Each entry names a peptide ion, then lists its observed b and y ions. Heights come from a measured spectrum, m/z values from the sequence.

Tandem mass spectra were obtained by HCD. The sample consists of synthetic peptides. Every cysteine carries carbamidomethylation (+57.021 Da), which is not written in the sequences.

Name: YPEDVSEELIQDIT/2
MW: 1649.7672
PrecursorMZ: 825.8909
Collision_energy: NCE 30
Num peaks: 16
120.066 5 y_1
233.150 15 y_2
261.123 3 b_2
348.177 2 y_3
390.166 4 b_3
476.235 10 y_4
505.193 13 b_4
589.319 1 y_5
604.261 26 b_5
691.293 6 b_6
820.336 13 b_7
949.379 63 b_8
1062.463 100 b_9
1175.547 41 b_10
1303.605 7 b_11
1418.632 41 b_12

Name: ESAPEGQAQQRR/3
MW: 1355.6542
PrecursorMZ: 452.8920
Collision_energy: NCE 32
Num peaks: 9
175.119 6 y_1
217.082 2 b_2
329.691 2 y_5^2+
393.720 2 y_6^2+
422.231 51 y_7^2+
486.752 59 y_8^2+
535.279 100 y_9^2+
570.797 20 y_10^2+
614.313 11 y_11^2+

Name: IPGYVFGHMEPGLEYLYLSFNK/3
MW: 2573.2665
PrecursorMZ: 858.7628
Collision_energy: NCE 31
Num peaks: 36
147.113 14 y_1
211.144 27 b_2
261.156 44 y_2
268.166 30 b_3
408.224 38 y_3
431.229 9 b_4
436.227 24 b_8^2+
495.256 94 y_4
501.747 9 b_9^2+
566.268 21 b_10^2+
608.340 58 y_5
643.305 28 b_12^2+
722.380 39 y_12^2+
734.387 7 b_7
764.369 27 b_14^2+
771.404 100 y_6
845.900 25 b_15^2+
871.446 16 b_8
884.488 61 y_7
902.442 6 b_16^2+
920.951 9 y_15^2+
1002.487 10 b_9
1022.995 7 y_17^2+
1047.551 61 y_8
1072.530 14 y_18^2+
1131.529 43 b_10
1176.594 41 y_9
1182.572 21 y_20^2+
1231.099 18 y_21^2+
1285.603 14 b_12
1289.678 10 y_10
1346.699 18 y_11
1443.752 57 y_12
1572.794 12 y_13
1690.793 6 b_15
1703.835 6 y_14

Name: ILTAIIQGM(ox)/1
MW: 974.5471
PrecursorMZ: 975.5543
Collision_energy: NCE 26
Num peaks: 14
166.053 2 y_1
223.075 8 y_2
227.175 4 b_2
328.223 4 b_3
351.133 31 y_3
399.260 56 b_4
464.217 54 y_4
512.344 100 b_5
577.301 12 y_5
625.428 43 b_6
648.339 7 y_6
749.386 10 y_7
753.487 27 b_7
810.508 13 b_8

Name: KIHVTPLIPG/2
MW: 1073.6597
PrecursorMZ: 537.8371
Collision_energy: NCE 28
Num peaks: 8
173.092 100 y_2
286.176 2 y_3
395.253 4 b_7^2+
451.795 6 b_8^2+
478.314 2 b_4
579.361 4 b_5
789.498 8 b_7
902.582 43 b_8

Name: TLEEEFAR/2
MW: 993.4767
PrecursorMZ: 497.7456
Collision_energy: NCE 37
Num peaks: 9
175.119 28 y_1
215.139 37 b_2
246.156 12 y_2
344.182 2 b_3
393.224 29 y_3
522.267 30 y_4
651.310 43 y_5
780.352 100 y_6
893.436 6 y_7

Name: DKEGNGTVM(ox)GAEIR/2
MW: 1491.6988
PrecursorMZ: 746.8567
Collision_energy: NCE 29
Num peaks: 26
175.119 37 y_1
244.129 63 b_2
288.203 81 y_2
373.172 73 b_3
417.246 22 y_3
430.193 22 b_4
488.283 5 y_4
532.264 5 y_10^2+
544.236 20 b_5
545.304 53 y_5
601.258 5 b_6
625.296 8 y_12^2+
689.343 73 y_13^2+
692.340 61 y_6
702.305 12 b_7
791.408 46 y_7
801.374 14 b_8
892.456 22 y_8
948.409 7 b_9
949.477 71 y_9
1063.520 31 y_10
1076.468 5 b_11
1120.542 100 y_11
1205.510 19 b_12
1249.584 76 y_12
1318.594 8 b_13